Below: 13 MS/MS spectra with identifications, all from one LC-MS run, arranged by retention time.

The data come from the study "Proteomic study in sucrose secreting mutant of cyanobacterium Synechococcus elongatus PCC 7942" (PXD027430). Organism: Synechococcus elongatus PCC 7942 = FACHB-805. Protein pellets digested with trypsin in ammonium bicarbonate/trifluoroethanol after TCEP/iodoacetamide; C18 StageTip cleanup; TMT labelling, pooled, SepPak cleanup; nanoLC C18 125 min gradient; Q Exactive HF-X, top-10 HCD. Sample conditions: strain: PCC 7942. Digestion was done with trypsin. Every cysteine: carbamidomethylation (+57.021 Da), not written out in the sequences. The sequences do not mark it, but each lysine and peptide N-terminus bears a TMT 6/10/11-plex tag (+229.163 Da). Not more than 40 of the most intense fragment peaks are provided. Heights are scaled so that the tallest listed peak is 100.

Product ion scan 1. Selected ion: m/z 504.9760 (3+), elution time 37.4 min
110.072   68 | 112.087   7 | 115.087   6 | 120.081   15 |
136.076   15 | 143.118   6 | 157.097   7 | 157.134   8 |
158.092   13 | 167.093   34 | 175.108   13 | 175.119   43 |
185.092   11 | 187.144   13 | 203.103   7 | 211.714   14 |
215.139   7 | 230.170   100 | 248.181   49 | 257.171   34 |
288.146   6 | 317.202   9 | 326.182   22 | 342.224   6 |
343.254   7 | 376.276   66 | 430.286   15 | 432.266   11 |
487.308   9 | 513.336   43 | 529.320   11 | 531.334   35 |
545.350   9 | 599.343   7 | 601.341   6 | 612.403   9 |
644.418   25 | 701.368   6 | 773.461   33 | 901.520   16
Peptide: SITLEQVHK 99%
Ions assigned:
230.170: intact tag
110.072: Imm-H
376.276: y1
513.336: y2
531.334: b3
257.171: y2++
773.461: b5
644.418: b4
901.520: b6
430.286: b2
187.144: internal IT-CO
317.202: b1
612.403: y3
215.139: internal IT

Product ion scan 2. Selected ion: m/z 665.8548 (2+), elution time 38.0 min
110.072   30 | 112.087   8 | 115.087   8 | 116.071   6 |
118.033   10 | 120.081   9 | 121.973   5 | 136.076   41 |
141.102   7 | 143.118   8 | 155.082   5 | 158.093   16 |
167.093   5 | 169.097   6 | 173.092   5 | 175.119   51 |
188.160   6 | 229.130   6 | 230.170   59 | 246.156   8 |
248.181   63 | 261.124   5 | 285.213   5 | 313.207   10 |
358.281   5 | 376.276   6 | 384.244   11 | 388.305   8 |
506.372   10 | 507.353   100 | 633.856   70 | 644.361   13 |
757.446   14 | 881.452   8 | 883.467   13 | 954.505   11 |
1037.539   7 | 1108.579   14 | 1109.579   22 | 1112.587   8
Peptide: M[+15.9949]APYIYTAR 99%
Ions assigned:
633.856: p-CH4SO++
230.170: intact tag
175.119: y1
136.076: Imm-Y
158.093: y1-NH3
757.446: b5-CH4SO
883.467: y7
644.361: b4-CH4SO
954.505: y8
384.244: b2-CH4SO
112.087: Imm-R-NH3
246.156: y2
229.130: y2-NH3

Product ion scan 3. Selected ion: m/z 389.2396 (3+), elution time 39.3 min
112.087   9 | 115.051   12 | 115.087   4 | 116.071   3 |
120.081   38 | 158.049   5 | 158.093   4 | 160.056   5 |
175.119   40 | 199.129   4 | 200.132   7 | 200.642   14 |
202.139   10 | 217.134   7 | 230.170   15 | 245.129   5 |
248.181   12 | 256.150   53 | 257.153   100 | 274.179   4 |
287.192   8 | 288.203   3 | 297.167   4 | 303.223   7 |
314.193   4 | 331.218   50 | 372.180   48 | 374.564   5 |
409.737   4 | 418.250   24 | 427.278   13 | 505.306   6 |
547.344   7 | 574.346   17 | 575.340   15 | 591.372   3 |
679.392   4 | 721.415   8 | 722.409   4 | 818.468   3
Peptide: TPFFLRR 99%
Ions assigned:
331.218: b1
175.119: y1
120.081: Imm-F
418.250: y6++
574.346: y4-NH3
575.340: b3
230.170: intact tag
427.278: y3-NH3
112.087: Imm-R-NH3
721.415: y5-NH3
217.134: internal PF-CO
303.223: a1
547.344: a3
245.129: internal PF
314.193: y2-NH3
409.737: y6-NH3++
158.093: y1-NH3
722.409: b4
818.468: y6-NH3
591.372: y4

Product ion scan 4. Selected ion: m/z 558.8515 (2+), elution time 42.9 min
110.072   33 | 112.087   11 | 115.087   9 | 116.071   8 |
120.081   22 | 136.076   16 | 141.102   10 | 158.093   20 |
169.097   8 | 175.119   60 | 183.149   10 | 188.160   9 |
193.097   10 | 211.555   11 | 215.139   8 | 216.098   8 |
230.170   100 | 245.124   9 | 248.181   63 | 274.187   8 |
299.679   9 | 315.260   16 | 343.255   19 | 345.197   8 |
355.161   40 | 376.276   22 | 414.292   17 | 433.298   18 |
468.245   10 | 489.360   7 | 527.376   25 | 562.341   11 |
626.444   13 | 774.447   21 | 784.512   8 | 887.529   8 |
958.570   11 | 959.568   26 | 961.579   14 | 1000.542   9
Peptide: IALVTGASR 99%
Ions assigned:
230.170: intact tag
175.119: y1
527.376: b3
774.447: y8
158.093: y1-NH3
343.255: b1
414.292: b2
315.260: a1
626.444: b4
112.087: Imm-R-NH3
245.124: y2-NH3
784.512: b6
216.098: internal GAS

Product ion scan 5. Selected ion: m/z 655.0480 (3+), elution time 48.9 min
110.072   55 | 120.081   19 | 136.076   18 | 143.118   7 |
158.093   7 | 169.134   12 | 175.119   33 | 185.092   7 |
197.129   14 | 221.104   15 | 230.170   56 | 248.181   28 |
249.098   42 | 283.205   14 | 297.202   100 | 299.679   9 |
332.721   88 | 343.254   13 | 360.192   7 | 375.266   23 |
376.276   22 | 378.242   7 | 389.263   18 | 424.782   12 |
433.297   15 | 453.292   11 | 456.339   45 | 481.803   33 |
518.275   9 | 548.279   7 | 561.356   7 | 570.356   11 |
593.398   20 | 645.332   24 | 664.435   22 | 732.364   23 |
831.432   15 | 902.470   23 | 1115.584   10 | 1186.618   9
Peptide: LLHAIAGGVAVSPSASQR 99%
Ions assigned:
297.202: b3++
332.721: b4++
230.170: intact tag
110.072: Imm-H
456.339: b2
175.119: y1
481.803: b8++
645.332: y6
902.470: y9
732.364: y7
664.435: b4
593.398: b3
389.263: b5++
831.432: y8
343.254: b1
424.782: b6++
453.292: b7++
1115.584: y12
1186.618: y13
185.092: internal SP
548.279: y5
158.093: y1-NH3

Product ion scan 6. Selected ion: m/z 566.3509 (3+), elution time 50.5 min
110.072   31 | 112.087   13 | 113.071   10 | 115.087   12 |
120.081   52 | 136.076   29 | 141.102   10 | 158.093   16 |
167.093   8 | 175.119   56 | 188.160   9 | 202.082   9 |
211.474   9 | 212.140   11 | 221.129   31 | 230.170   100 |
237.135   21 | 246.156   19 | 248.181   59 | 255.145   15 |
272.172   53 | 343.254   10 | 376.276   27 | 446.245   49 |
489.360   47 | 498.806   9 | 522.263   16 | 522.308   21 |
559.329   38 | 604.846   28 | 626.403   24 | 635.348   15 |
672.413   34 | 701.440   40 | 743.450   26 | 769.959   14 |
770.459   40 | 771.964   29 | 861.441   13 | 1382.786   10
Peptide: TDLLAPRPDLK 99%
Ions assigned:
230.170: intact tag
446.245: b2
489.360: y2
701.440: y4
559.329: b3
672.413: b4
604.846: b9++
376.276: y1
743.450: b5
626.403: y9++
112.087: Imm-R-NH3
498.806: b7++

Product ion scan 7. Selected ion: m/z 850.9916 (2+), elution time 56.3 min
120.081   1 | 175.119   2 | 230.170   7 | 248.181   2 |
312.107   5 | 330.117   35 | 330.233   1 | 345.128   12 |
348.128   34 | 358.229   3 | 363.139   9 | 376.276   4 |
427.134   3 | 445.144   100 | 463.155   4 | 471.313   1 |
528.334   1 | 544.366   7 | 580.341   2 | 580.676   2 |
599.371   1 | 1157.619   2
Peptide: QLGAAGMLADPAK 90%
Ions assigned:
230.170: intact tag
544.366: y3
376.276: y1
358.229: b1
1157.619: b10
330.233: a1
528.334: b3
599.371: b4
471.313: b2

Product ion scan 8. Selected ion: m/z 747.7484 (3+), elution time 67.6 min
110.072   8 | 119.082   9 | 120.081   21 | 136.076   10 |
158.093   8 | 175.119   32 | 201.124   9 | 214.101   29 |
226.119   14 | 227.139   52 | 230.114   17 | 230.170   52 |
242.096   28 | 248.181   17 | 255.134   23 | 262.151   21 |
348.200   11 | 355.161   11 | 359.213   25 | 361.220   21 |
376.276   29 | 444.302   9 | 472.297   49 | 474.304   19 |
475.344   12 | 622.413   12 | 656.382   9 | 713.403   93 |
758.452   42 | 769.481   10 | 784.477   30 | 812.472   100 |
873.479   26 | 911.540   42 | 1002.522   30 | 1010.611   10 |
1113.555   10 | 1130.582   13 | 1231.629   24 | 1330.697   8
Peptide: ELPSGVVVTQEDGNIIVSR 99%
Ions assigned:
812.472: b6
713.403: b5
230.170: intact tag
472.297: b2
758.452: y7
911.540: b7
175.119: y1
784.477: a6
1002.522: y9
873.479: y8
359.213: b1
1231.629: y11
361.220: y3
262.151: y2
474.304: y4
230.114: internal TQ
1130.582: y10
1113.555: y10-NH3
1010.611: b8
201.124: internal VT
444.302: a2
656.382: b4
1330.697: y12
158.093: y1-NH3

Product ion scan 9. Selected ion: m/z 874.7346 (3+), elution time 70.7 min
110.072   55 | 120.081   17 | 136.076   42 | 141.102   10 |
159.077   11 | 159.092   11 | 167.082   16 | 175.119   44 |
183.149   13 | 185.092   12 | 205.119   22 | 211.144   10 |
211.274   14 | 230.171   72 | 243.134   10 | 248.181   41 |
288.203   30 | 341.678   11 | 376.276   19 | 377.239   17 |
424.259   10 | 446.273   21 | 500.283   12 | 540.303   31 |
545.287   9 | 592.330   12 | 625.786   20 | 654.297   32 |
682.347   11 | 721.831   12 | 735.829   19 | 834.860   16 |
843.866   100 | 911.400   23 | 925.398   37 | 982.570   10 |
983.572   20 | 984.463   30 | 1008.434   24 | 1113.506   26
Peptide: NTFYGGDEHGYTDYPSLEAASV 90%
Ions assigned:
843.866: b13++
230.171: intact tag
110.072: Imm-H
136.076: Imm-Y
925.398: b14++
654.297: b10++
984.463: b7
1113.506: b8
1008.434: b16-H2O++
205.119: y2
625.786: b9++
735.829: b11++
120.081: Imm-F
834.860: b13-H2O++
167.082: internal PS-H2O
185.092: internal PS
592.330: b3
159.077: internal AS
243.134: internal LE

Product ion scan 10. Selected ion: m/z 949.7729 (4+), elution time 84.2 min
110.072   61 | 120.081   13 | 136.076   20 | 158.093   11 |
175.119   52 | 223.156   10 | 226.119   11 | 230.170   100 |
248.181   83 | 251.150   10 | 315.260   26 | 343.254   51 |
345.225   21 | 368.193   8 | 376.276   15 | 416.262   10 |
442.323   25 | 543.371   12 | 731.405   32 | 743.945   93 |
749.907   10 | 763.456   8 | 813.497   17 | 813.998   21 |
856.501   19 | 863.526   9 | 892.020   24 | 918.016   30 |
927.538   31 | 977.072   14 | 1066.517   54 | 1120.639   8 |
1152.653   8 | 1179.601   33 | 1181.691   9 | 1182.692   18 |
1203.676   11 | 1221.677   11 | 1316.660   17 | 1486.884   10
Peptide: IYVTLRPSVLDPAGAAVQTGLQHLGYDSVEQIR 90%
Ions assigned:
230.170: intact tag
743.945: b11++
110.072: Imm-H
1066.517: y9
175.119: y1
343.254: b1
1179.601: y10
731.405: y6
927.538: b16++
315.260: a1
892.020: b15++
136.076: Imm-Y
856.501: b14++
1316.660: y11
977.072: b17++
158.093: y1-NH3
226.119: internal PAG
416.262: y3
1486.884: b11
223.156: internal HL-CO
251.150: internal HL
368.193: internal PAGAA

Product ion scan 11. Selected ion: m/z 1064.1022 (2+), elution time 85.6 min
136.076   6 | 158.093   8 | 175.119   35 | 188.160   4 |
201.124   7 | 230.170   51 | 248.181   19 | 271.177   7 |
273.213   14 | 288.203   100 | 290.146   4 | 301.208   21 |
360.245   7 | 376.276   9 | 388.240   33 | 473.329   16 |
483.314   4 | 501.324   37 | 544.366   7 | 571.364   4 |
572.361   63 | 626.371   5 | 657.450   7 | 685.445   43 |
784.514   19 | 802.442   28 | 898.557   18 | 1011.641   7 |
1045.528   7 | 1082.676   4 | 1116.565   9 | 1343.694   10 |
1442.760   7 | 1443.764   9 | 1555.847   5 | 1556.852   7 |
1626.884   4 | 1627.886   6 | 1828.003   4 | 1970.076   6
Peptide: ASLALVNLAGADLSQADLR 99%
Ions assigned:
288.203: y2
572.361: b4
230.170: intact tag
685.445: b5
501.324: b3
175.119: y1
388.240: b2
802.442: y7
301.208: b1
784.514: b6
898.557: b7
473.329: a3
273.213: a1
1343.694: y13
1116.565: y11
1443.764: y14 13C
158.093: y1-NH3
1442.760: y14
1011.641: b8
544.366: a4
1556.852: y15 13C
1045.528: y10
271.177: y2-NH3
360.245: a2
201.124: internal SL
657.450: a5
1627.886: y16 13C
1555.847: y15
1626.884: y16
1082.676: b9
483.314: b3-H2O

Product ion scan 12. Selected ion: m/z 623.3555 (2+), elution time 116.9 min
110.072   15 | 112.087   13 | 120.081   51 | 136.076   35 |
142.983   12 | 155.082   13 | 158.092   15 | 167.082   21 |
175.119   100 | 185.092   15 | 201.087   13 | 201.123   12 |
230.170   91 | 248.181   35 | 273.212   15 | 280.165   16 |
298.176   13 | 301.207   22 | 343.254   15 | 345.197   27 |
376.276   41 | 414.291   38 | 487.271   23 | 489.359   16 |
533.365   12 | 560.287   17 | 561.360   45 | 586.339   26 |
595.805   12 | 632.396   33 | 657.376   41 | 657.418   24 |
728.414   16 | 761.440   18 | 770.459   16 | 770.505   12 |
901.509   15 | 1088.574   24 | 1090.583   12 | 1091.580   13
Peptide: DAAVAIVSDR 99%
Ions assigned:
175.119: y1
230.170: intact tag
657.376: b5
345.197: b1
586.339: b4
487.271: b3
770.459: b6
158.092: y1-NH3
901.509: y9
112.087: Imm-R-NH3

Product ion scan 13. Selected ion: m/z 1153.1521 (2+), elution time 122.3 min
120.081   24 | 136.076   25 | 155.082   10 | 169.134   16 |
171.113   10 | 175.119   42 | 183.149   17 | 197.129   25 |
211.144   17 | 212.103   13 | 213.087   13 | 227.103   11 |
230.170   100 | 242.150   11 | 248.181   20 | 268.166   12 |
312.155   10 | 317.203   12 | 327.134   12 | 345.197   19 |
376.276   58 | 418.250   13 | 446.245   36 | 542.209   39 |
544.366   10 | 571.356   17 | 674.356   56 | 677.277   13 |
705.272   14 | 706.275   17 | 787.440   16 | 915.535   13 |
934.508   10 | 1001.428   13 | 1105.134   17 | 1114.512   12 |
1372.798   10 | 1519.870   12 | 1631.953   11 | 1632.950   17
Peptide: SEIDLFSQLATQLGLAITR 90%
Ions assigned:
230.170: intact tag
674.356: b4
175.119: y1
446.245: b2
120.081: Imm-F
1632.950: y15 13C
787.440: b5
418.250: a2
317.203: b1
242.150: internal GLA
1631.953: y15
934.508: b6